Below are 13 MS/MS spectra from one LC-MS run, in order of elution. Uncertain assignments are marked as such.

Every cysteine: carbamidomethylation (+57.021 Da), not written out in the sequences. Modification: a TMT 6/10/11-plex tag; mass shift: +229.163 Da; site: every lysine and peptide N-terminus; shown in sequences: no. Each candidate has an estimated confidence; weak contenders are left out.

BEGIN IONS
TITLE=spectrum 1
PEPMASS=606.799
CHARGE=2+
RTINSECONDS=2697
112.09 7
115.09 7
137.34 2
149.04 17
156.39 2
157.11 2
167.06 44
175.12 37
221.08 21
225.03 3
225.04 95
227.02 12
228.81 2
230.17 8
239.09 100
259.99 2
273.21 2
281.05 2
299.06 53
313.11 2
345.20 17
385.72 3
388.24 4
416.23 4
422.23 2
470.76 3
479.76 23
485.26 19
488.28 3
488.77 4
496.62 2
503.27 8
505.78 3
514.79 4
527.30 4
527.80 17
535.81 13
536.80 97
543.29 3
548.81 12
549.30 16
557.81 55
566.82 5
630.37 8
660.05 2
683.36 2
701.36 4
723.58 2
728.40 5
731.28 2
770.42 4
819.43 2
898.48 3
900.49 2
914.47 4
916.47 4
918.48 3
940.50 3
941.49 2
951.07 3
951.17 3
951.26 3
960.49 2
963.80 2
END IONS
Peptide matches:
1. DASPTT(+79.97)RR [0.60]
2. DAS(+79.97)PTTRR [0.30]
3. DASPT(+79.97)TRR [0.10]
Source protein: Uncharacterized protein (CHLRE_12g529700v5, A0A2K3D4Q8)
Peak labels (best match): 112.09 is imm. R-NH3, 157.11 is y(1)-H2O+, 175.12 is y(1)+, 230.17 is intact tag, 345.20 is b(1)+, 385.72 is y(7)-H3PO4++, 388.24 is a(2)+, 416.23 is b(2)+, 470.76 is b(7)-H3PO4++, 485.26 is b(3)-H2O+, 503.27 is b(3)+, 557.81 is parent-H3PO4++, 683.36 is b(5)-H2O+, 701.36 is b(5)+, 770.42 is y(7)-H3PO4+, 940.50 is b(7)-H3PO4+

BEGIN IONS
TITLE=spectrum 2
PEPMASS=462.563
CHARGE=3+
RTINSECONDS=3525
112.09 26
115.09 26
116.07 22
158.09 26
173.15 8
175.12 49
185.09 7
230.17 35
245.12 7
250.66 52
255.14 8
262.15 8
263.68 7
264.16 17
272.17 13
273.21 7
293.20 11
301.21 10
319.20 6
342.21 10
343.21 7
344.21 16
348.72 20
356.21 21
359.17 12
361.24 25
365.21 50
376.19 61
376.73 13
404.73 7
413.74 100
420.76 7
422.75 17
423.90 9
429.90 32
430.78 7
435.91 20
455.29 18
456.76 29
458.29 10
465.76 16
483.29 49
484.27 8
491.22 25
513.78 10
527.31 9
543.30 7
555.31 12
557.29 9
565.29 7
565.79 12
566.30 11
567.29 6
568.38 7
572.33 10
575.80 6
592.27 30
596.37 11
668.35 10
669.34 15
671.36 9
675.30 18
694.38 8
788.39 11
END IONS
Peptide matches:
1. GGRLT(+79.97)TDNSR [0.98]
Calculated mass: 1384.6663 Da | Source protein: Uncharacterized protein (CHLRE_01g019900v5, A0A2K3E5Z8)
Peak labels: 112.09 is imm. R-NH3, 158.09 is y(1)-NH3+, 175.12 is y(1)+, 230.17 is intact tag, 245.12 is y(2)-NH3+, 250.66 is b(3)++, 262.15 is y(2)+, 344.21 is b(2)+, 348.72 is b(5)-H3PO4++, 359.17 is y(3)-NH3+, 376.19 is y(3)+, 429.90 is parent-H3PO4+++, 456.76 is b(7)-H3PO4++, 483.29 is b(3)-NH3+, 491.22 is y(4)+, 513.78 is b(8)-H3PO4++, 592.27 is y(5)+, 596.37 is b(4)-NH3+, 675.30 is y(6)-H3PO4+, 788.39 is y(7)-H3PO4+

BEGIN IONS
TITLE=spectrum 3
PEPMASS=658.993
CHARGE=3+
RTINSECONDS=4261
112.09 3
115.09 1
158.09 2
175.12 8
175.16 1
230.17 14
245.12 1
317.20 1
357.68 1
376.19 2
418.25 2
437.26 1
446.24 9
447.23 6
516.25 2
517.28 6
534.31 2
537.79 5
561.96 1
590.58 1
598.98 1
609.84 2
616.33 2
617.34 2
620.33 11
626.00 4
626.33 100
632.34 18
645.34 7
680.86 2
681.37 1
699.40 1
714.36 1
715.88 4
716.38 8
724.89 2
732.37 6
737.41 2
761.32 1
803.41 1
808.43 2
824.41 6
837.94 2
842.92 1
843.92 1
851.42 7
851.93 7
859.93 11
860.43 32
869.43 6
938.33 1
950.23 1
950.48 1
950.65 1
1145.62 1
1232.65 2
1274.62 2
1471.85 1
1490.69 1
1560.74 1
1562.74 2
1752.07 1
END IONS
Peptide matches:
1. SEAQSASNKS(+79.97)AGGSR [0.99]
Calculated mass: 1973.9573 Da | Source protein: Uncharacterized protein (CHLRE_01g049300v5, A0A2K3E7X6)
Peak labels: 112.09 is imm. R-NH3, 158.09 is y(1)-NH3+, 175.12 is y(1)+, 230.17 is intact tag, 245.12 is y(2)-NH3+, 317.20 is b(1)+, 376.19 is y(4)+, 418.25 is a(2)+, 437.26 is y(7)-H3PO4++, 446.24 is b(2)+, 447.23 is y(5)+, 516.25 is y(6)-H3PO4+, 517.28 is b(3)+, 537.79 is y(9)-H3PO4++, 617.34 is a(4)+, 626.33 is parent-H3PO4+++, 645.34 is b(4)+, 680.86 is y(12)-H3PO4++, 681.37 is b(9)++, 714.36 is b(5)-H2O+, 715.88 is b(10)-H3PO4++, 716.38 is y(13)-H3PO4++, 732.37 is b(5)+, 803.41 is b(6)+, 808.43 is b(13)-H3PO4++, 1145.62 is y(10)-H3PO4+, 1232.65 is y(11)-H3PO4+

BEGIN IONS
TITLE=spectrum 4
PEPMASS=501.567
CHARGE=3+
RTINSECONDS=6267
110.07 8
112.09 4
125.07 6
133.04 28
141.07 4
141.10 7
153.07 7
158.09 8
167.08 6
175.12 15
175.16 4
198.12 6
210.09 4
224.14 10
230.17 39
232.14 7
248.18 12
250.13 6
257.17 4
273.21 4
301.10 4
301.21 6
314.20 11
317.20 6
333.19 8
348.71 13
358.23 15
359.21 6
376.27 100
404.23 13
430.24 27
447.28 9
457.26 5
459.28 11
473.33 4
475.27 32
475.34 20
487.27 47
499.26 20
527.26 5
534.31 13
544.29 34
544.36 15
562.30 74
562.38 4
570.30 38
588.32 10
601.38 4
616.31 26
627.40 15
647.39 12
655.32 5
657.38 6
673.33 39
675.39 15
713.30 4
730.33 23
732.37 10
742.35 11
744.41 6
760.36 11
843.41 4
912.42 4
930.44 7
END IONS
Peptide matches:
1. SSASLCAS(+79.97)PTGR [0.99]
Calculated mass: 1501.6799 Da | Source protein: Uncharacterized protein (CHLRE_10g439750v5, A0A2K3DAE9)
Peak labels: 112.09 is imm. R-NH3, 133.04 is imm. C(cam), 158.09 is y(1)-NH3+, 175.12 is y(1)+, 230.17 is intact tag, 232.14 is y(2)+, 250.13 is y(5)-H3PO4++, 317.20 is b(1)+, 333.19 is y(3)+, 404.23 is b(2)+, 430.24 is y(4)+, 447.28 is a(3)+, 457.26 is b(3)-H2O+, 475.27 is b(3)+, 499.26 is y(5)-H3PO4+, 534.31 is a(4)+, 544.29 is b(4)-H2O+, 562.30 is b(4)+, 570.30 is y(6)-H3PO4+, 647.39 is a(5)+, 657.38 is b(5)-H2O+, 675.39 is b(5)+, 730.33 is y(7)-H3PO4+, 843.41 is y(8)-H3PO4+, 930.44 is y(9)-H3PO4+

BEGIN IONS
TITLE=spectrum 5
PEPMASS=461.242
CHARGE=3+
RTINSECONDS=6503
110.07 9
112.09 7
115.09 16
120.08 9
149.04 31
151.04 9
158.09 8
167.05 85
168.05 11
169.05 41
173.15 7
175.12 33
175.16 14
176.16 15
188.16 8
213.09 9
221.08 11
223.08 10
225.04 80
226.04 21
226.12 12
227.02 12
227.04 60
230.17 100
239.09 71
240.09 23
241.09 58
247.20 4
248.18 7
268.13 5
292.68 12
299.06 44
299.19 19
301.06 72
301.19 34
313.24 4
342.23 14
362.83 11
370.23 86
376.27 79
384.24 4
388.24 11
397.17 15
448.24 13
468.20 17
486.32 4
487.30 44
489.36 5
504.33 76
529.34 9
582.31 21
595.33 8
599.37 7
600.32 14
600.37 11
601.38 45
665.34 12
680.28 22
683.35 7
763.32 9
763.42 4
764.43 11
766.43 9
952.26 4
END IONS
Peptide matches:
1. S(+79.97)APDTPQK [0.99]
Calculated mass: 1380.7056 Da | Source protein: Uncharacterized protein (CHLRE_09g389150v5, A0A2K3DDM6)
Peak labels: 230.17 is intact tag, 292.68 is y(3)-NH3++, 301.19 is y(3)++, 370.23 is b(2)-H3PO4+, 376.27 is y(1)+, 397.17 is b(1)+, 468.20 is b(2)+, 486.32 is y(2)-H2O+, 487.30 is y(2)-NH3+, 504.33 is y(2)+, 582.31 is b(4)-H3PO4+, 601.38 is y(3)+, 680.28 is b(4)+, 683.35 is b(5)-H3PO4+, 763.32 is b(5)-H2O+

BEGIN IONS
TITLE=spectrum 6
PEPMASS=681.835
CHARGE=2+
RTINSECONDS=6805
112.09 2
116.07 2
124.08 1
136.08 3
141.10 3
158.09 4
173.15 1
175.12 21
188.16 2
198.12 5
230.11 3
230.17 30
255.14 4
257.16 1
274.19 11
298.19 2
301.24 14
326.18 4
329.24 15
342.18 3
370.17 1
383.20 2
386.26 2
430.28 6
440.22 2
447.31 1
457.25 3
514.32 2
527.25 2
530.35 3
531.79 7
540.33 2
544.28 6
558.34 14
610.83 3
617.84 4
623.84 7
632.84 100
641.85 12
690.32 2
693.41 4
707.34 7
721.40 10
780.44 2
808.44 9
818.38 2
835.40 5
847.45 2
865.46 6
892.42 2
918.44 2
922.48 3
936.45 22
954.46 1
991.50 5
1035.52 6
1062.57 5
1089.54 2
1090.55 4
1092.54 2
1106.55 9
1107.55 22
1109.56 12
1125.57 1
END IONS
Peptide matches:
1. VTQYSGGS(+79.97)VR [0.99]
Calculated mass: 1361.6543 Da
Peak labels: 112.09 is imm. R-NH3, 136.08 is imm. Y, 158.09 is y(1)-NH3+, 175.12 is y(1)+, 230.11 is internal TQ, 230.17 is intact tag, 257.16 is y(2)-NH3+, 274.19 is y(2)+, 301.24 is a(1)+, 329.24 is b(1)+, 430.28 is b(2)+, 457.25 is y(5)-H3PO4+, 530.35 is a(3)+, 540.33 is b(3)-H2O+, 544.28 is y(6)-H3PO4+, 558.34 is b(3)+, 632.84 is parent-H3PO4++, 693.41 is a(4)+, 707.34 is y(7)-H3PO4+, 721.40 is b(4)+, 780.44 is a(5)+, 808.44 is b(5)+, 835.40 is y(8)-H3PO4+, 847.45 is b(6)-H2O+, 865.46 is b(6)+, 922.48 is b(7)+, 936.45 is y(9)-H3PO4+, 991.50 is b(8)-H3PO4+

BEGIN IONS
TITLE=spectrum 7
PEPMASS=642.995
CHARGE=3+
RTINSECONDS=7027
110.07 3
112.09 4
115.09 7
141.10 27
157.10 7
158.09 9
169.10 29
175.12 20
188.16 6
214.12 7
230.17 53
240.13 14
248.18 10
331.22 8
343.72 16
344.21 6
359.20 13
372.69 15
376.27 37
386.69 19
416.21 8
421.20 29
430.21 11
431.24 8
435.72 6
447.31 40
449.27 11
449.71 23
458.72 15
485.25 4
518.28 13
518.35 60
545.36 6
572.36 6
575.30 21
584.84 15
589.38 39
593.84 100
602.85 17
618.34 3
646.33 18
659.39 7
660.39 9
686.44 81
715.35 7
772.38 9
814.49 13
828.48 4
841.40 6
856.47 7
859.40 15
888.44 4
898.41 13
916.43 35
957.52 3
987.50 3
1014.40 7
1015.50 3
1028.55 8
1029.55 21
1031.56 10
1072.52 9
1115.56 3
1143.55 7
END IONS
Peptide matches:
1. NSSGAS(+79.97)GSGVGAPAAAK [0.95]
Calculated mass: 1925.9614 Da | Source protein: 1,3-beta-glucan synthase (CHLRE_13g574900v5, A0A2K3CZX6)
Peak labels: 141.10 is internal AP-CO, 157.10 is internal GV, 169.10 is internal AP, 214.12 is internal GVG, 230.17 is intact tag, 240.13 is internal APA, 343.72 is y(5)++, 344.21 is b(1)+, 376.27 is y(1)+, 431.24 is b(2)+, 447.31 is y(2)+, 518.28 is b(3)+, 518.35 is y(3)+, 572.36 is y(4)-NH3+, 575.30 is b(4)+, 589.38 is y(4)+, 618.34 is a(5)+, 646.33 is b(5)+, 686.44 is y(5)+, 715.35 is b(6)-H3PO4+, 772.38 is b(7)-H3PO4+, 814.49 is y(7)+, 859.40 is b(8)-H3PO4+, 916.43 is b(9)-H3PO4+, 1014.40 is b(9)+, 1015.50 is b(10)-H3PO4+, 1072.52 is b(11)-H3PO4+, 1143.55 is b(12)-H3PO4+

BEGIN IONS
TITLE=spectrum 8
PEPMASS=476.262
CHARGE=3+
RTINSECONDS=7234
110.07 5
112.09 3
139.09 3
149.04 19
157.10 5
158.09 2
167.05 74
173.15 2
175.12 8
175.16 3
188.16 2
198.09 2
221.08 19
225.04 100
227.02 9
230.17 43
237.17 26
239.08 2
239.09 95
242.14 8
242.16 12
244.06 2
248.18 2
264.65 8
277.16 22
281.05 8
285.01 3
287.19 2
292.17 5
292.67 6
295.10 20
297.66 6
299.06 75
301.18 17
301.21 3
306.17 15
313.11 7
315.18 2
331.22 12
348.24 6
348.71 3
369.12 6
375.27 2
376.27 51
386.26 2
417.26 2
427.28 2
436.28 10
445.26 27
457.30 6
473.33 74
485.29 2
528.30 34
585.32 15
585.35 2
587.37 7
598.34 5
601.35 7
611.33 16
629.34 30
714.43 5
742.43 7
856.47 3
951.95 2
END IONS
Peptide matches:
1. TNT(+79.97)TLNPK [0.90]
2. TNTT(+79.97)LNPK [0.05]
Calculated mass: 1425.7634 Da | Source protein: RIB72 protein (CHLRE_02g091700v5, Q8LKK4)
Peak labels (best match): 230.17 is intact tag, 237.17 is y(2)++, 331.22 is b(1)+, 376.27 is y(1)+, 417.26 is a(2)+, 445.26 is b(2)+, 473.33 is y(2)+, 528.30 is b(3)-H3PO4+, 587.37 is y(3)+, 629.34 is b(4)-H3PO4+, 742.43 is b(5)-H3PO4+, 856.47 is b(6)-H3PO4+

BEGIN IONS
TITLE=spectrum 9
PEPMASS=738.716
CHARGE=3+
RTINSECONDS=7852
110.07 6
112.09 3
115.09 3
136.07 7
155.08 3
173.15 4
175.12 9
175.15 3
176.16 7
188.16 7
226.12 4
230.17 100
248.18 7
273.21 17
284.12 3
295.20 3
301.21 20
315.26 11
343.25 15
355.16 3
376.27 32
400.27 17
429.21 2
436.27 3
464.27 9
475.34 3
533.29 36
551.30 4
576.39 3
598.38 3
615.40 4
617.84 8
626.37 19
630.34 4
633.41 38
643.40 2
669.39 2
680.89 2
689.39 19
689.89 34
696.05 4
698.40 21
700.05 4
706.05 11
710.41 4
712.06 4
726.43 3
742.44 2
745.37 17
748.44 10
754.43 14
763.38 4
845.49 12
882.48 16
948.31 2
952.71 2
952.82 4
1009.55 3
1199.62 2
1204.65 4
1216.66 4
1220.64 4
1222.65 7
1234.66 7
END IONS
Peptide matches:
1. LGPEQQPQYTSS(+79.97)GRK [0.40]
2. LGPEQQPQYTS(+79.97)SGRK [0.30]
3. LGPEQQPQYT(+79.97)SSGRK [0.25]
Source protein: NACHT domain-containing protein (CHLRE_03g152550v5, A0A2K3DVT0)
Peak labels (best match): 112.09 is imm. R-NH3, 136.07 is imm. Y, 230.17 is intact tag, 284.12 is internal GPE, 295.20 is y(3)++, 315.26 is a(1)+, 343.25 is b(1)+, 355.16 is internal PEQ, 376.27 is y(1)+, 400.27 is b(2)+, 598.38 is a(4)+, 617.84 is y(9)-H3PO4++, 626.37 is b(4)+, 706.05 is parent-H3PO4+++, 726.43 is a(5)+, 754.43 is b(5)+, 882.48 is b(6)+, 1009.55 is y(7)-H3PO4+, 1234.66 is y(9)-H3PO4+

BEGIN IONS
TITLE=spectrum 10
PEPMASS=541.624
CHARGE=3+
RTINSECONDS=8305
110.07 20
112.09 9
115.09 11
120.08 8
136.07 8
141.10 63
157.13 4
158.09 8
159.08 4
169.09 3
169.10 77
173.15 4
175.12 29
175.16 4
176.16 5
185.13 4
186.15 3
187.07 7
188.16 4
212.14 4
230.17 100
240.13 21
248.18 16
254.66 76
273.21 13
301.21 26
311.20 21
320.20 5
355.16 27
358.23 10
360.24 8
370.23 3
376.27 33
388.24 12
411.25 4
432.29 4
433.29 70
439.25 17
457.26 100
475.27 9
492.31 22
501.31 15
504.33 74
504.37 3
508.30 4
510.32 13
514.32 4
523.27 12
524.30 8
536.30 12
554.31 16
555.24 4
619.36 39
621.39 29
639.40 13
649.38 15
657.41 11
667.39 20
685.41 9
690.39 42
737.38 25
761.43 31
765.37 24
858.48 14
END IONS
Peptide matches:
1. ASS(+79.97)PLPAADAGK [0.98]
Calculated mass: 1621.8482 Da | Source protein: Ricin B lectin domain-containing protein (CHLRE_16g682550v5, A0A2K3CUZ0)
Peak labels: 141.10 is internal PA-CO, 159.08 is internal AD-CO, 169.10 is internal PA, 187.07 is internal AD, 230.17 is intact tag, 240.13 is internal PAA, 273.21 is a(1)+, 301.21 is b(1)+, 355.16 is internal PAAD, 360.24 is a(2)+, 370.23 is b(2)-H2O+, 376.27 is y(1)+, 388.24 is b(2)+, 433.29 is y(2)+, 457.26 is b(3)-H3PO4+, 504.33 is y(3)+, 554.31 is b(4)-H3PO4+, 555.24 is b(3)+, 619.36 is y(4)+, 667.39 is b(5)-H3PO4+, 690.39 is y(5)+, 737.38 is a(5)+, 761.43 is y(6)+, 765.37 is b(5)+, 858.48 is y(7)+

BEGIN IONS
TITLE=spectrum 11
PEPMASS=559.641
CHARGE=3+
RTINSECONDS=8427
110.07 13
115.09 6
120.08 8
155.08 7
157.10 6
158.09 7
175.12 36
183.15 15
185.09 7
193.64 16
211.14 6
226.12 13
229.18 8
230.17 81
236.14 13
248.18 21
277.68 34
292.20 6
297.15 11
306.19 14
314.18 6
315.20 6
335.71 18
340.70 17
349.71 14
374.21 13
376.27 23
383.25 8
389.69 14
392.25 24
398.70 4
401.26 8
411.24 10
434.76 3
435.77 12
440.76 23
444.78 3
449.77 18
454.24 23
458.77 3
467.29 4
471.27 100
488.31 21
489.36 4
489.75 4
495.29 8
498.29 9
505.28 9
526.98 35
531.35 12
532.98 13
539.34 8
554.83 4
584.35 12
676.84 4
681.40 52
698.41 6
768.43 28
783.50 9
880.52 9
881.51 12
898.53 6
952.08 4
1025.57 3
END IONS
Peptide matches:
1. RVS(+79.97)GSISPLPGAAR [0.95]
Calculated mass: 1675.8974 Da | Source protein: AAA+ ATPase domain-containing protein (CHLRE_06g297850v5, A0A2K3DQQ4)
Peak labels: 155.08 is internal PG, 157.10 is internal SP-CO, 158.09 is y(1)-NH3+, 175.12 is y(1)+, 183.15 is internal PL-CO, 185.09 is internal SP, 193.64 is b(1)++, 211.14 is internal PL, 226.12 is internal PGA, 230.17 is intact tag, 236.14 is y(5)++, 277.68 is b(3)-H3PO4++, 297.15 is internal PGAA, 306.19 is b(4)-H3PO4++, 349.71 is b(5)-H3PO4++, 374.21 is y(4)+, 389.69 is b(5)-H2O++, 398.70 is b(5)++, 449.77 is b(7)-H3PO4++, 454.24 is y(5)-NH3+, 471.27 is y(5)+, 489.75 is b(7)-H2O++, 498.29 is b(8)-H3PO4++, 526.98 is parent-H3PO4+++, 554.83 is b(9)-H3PO4++, 584.35 is y(6)+, 681.40 is y(7)+, 698.41 is b(5)-H3PO4+, 768.43 is y(8)+, 881.51 is y(9)+, 898.53 is b(7)-H3PO4+, 1025.57 is y(11)+

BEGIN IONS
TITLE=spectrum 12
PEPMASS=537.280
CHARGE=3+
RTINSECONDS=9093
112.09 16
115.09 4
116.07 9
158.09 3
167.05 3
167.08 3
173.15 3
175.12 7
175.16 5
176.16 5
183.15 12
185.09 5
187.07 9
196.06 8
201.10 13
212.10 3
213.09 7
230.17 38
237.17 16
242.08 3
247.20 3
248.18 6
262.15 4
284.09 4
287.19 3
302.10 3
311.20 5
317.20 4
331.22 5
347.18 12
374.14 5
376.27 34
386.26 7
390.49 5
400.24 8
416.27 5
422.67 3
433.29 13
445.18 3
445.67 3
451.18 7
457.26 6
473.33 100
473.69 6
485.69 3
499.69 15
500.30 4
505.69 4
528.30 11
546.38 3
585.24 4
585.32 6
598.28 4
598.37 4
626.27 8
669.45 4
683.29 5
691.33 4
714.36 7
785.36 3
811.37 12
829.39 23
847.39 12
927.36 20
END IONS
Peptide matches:
1. TS(+79.97)GAGEDPLPK [0.98]
Calculated mass: 1608.8166 Da | Source protein: WW domain-containing protein (CHLRE_10g421950v5, A0A2K3D995)
Peak labels: 185.09 is internal DP-CO, 187.07 is internal GE, 213.09 is internal DP, 230.17 is intact tag, 237.17 is y(2)++, 284.09 is internal GED-H2O, 302.10 is internal GED, 331.22 is b(1)+, 376.27 is y(1)+, 400.24 is b(2)-H3PO4+, 457.26 is b(3)-H3PO4+, 473.33 is y(2)+, 528.30 is y(8)++, 585.32 is b(5)-H3PO4+, 598.28 is a(4)+, 626.27 is b(4)+, 683.29 is b(5)+, 714.36 is b(6)-H3PO4+, 829.39 is b(7)-H3PO4+, 927.36 is b(7)+

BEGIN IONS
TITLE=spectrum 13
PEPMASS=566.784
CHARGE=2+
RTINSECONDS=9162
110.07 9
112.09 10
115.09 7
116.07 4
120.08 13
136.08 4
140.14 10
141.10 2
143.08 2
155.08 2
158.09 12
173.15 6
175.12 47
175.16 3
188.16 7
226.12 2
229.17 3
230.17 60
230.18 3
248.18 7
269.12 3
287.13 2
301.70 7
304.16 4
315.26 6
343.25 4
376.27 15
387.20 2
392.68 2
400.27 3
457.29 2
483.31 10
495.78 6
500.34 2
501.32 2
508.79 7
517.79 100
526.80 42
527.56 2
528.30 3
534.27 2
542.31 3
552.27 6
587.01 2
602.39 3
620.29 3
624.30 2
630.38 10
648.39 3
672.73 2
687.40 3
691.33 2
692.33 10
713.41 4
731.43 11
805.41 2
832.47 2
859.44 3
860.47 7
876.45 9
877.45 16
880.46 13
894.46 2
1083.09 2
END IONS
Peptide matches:
1. LGTFT(+79.97)ER [0.60]
2. LGT(+79.97)FTER [0.40]
Source protein: Flagellar associated protein (CHLRE_05g245701v5, A0A2K3DS96)
Peak labels (best match): 112.09 is imm. R-NH3, 120.08 is imm. F, 158.09 is y(1)-NH3+, 175.12 is y(1)+, 230.17 is intact tag, 287.13 is y(2)-NH3+, 304.16 is y(2)+, 315.26 is a(1)+, 343.25 is b(1)+, 387.20 is y(3)-H3PO4+, 400.27 is b(2)+, 483.31 is b(3)-H2O+, 501.32 is b(3)+, 517.79 is parent-H3PO4++, 534.27 is y(4)-H3PO4+, 630.38 is b(4)-H2O+, 648.39 is b(4)+, 692.33 is y(6)-H3PO4+, 731.43 is b(5)-H3PO4+, 860.47 is b(6)-H3PO4+

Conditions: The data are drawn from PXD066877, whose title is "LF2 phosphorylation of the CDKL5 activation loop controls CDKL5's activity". The sample analysed here came from Chlamydomonas reinhardtii. Flagella proteins separated by SDS-PAGE, in-gel trypsin digestion, TMT 6-plex labelling, high-pH reversed-phase fractionation (8 fractions) or Fe-NTA phosphopeptide enrichment; nanoLC C18 on Q Exactive Plus or Orbitrap Fusion. Experimental condition: method: TMT 6-plex, Q Exactive Plus. Protein cleavage by trypsin. Peptides were fragmented with HCD.